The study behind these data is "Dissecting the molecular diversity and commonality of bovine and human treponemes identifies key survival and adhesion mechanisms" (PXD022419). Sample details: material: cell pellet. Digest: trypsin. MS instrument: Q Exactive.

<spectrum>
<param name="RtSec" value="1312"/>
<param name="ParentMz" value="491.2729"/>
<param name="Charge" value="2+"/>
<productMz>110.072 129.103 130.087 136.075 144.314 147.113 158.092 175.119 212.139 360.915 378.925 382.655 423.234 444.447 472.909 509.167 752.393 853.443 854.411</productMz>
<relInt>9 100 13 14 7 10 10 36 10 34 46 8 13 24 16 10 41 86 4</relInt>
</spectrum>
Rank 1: KTTVETFR
Confidence: firm, 99%
PTMs: none
Elemental formula: C43H72N12O14
Calculated mass: 980.5291 Da
Share of listed intensity explained: 40%
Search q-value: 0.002
Precursor neutral mass: 980.531 Da
Stretches of unproven order: T3-E5, T6-F7
Peak assignments: 175.119 [y1], 423.234 [y3], 752.393 [y6], 853.443 [y7], 158.092 [y1-17], 212.139 [b2-18]